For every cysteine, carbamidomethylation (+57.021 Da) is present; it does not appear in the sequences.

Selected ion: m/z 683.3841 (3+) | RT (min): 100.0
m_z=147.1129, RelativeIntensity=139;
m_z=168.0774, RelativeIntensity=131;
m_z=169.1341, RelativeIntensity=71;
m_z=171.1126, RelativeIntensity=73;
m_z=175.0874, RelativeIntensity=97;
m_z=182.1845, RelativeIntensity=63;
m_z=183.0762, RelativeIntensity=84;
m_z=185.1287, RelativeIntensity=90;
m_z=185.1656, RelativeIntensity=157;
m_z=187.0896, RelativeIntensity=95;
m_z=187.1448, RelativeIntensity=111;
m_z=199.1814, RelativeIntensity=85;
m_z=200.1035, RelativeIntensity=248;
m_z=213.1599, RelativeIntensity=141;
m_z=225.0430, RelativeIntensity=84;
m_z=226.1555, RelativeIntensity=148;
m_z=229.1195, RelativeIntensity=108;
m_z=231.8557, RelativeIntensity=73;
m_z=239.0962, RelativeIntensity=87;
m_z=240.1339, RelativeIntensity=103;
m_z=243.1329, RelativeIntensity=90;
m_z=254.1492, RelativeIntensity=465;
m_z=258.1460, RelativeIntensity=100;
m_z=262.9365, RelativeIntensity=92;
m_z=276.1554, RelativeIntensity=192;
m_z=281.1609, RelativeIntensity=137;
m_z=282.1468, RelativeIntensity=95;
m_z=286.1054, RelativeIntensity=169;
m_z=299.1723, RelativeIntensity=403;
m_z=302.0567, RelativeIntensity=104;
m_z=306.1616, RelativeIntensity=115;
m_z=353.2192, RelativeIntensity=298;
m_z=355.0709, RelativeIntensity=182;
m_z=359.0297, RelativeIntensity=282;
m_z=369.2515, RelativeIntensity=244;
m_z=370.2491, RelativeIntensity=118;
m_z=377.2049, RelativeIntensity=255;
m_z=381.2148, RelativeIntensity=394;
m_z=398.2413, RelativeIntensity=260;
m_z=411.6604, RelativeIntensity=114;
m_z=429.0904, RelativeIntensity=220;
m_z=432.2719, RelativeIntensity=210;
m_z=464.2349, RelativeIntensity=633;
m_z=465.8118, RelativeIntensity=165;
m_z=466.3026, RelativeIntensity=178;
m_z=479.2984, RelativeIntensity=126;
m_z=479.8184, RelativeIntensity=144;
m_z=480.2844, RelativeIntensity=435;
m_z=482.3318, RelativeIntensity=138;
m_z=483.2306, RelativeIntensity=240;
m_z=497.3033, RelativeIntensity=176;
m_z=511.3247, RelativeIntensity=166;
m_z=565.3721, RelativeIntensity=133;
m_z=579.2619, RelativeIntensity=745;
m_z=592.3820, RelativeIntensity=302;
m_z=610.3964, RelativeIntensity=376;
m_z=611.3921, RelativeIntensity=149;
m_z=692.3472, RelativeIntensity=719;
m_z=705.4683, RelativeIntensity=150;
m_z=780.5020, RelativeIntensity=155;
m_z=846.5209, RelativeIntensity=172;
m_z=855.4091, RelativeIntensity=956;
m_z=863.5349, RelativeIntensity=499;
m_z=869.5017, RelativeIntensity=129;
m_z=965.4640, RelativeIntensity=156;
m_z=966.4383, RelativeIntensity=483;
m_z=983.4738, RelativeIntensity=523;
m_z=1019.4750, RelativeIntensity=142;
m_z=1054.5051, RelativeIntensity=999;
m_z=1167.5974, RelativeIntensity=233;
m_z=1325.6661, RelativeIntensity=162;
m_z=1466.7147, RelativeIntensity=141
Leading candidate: QGLVVLLGTLAQYIDSTEK
P(correct): 99%
Formula: C92H154N22O30 | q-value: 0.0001 | Precursor neutral mass: 2047.130 Da
Marked peaks: 147.1129 [y(1)], 168.0774 [b(2)-H2O], 171.1126 [internal GL], 185.1287 [internal LA], 185.1656 [internal LV-CO], 200.1035 [internal AQ], 213.1599 [internal LV], 229.1195 [internal ID], 258.1460 [y(2)-H2O], 276.1554 [y(2)], 281.1609 [b(3)-H2O], 282.1468 [b(3)-NH3], 299.1723 [b(3)], 369.2515 [internal GLVV], 377.2049 [y(3)], 381.2148 [b(4)-NH3], 398.2413 [b(4)], 464.2349 [y(4)], 479.2984 [b(5)-H2O], 480.2844 [b(5)-NH3], 483.2306 [y(8)-H2O 2+], 497.3033 [b(5)], 579.2619 [y(5)], 592.3820 [b(6)-H2O], 610.3964 [b(6)], 692.3472 [y(6)], 705.4683 [b(7)-H2O], 780.5020 [b(8)], 855.4091 [y(7)], 863.5349 [b(9)-H2O], 965.4640 [y(8)-H2O], 966.4383 [y(8)-NH3], 983.4738 [y(8)], 1054.5051 [y(9)], 1167.5974 [y(10)], 1325.6661 [y(12)]

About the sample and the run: For digestion, trypsin was used. Frag. method: HCD.